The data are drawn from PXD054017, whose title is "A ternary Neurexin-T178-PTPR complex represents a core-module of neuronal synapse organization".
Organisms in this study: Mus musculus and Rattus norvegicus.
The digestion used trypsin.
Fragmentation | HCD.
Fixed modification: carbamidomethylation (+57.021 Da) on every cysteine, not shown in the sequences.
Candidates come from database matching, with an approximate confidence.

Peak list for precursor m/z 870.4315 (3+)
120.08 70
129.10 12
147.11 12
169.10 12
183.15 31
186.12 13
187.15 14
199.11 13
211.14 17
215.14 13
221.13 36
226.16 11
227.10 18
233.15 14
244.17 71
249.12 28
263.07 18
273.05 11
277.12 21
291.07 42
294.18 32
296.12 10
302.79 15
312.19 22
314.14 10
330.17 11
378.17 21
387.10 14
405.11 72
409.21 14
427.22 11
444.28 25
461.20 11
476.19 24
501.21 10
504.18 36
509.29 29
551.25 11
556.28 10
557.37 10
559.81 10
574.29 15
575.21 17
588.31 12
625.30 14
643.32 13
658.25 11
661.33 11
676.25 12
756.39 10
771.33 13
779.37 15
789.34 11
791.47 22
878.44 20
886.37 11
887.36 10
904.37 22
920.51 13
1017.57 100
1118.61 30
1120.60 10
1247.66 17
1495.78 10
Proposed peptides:
1) CEN[Deamidated]VATLDPITFETPESFISLPK (80%)
2) anything else (20%)
Precursor neutral mass: 2608.273 Da
Peak labels:
| m/z | ion |
|---|---|
| 120.08 | F immonium |
| 129.10 | y1-H2O |
| 147.11 | y1 |
| 183.15 | int(PI-CO) |
| 187.15 | int(TL-CO) |
| 199.11 | int(TP) |
| 211.14 | int(PI) |
| 215.14 | int(TL) |
| 221.13 | int(TF-CO) |
| 226.16 | y2-H2O |
| 227.10 | int(PE) |
| 244.17 | y2 |
| 249.12 | int(TF) |
| 277.12 | int(FE) |
| 294.18 | int(PIT-H2O) |
| 296.12 | int(PES-H2O) |
| 312.19 | int(PIT) |
| 314.14 | int(PES) |
| 330.17 | int(TLD) |
| 378.17 | int(TFE) |
| 387.10 | b3-H2O |
| 405.11 | b3 |
| 427.22 | int(TLDP) |
| 444.28 | y4 |
| 461.20 | int(PESF) |
| 476.19 | a4 |
| 504.18 | b4 |
| 509.29 | y9^2+ |
| 557.37 | y5 |
| 559.81 | y10^2+ |
| 574.29 | int(PESFI) |
| 588.31 | int(PITFE) |
| 658.25 | b6-H2O |
| 676.25 | b6 |
| 771.33 | b7-H2O |
| 789.34 | b7 |
| 791.47 | y7 |
| 886.37 | b8-H2O |
| 887.36 | b8-NH3 |
| 904.37 | b8 |
| 920.51 | y8 |
| 1017.57 | y9 |
| 1118.61 | y10 |
| 1247.66 | y11 |
| 1495.78 | y13 |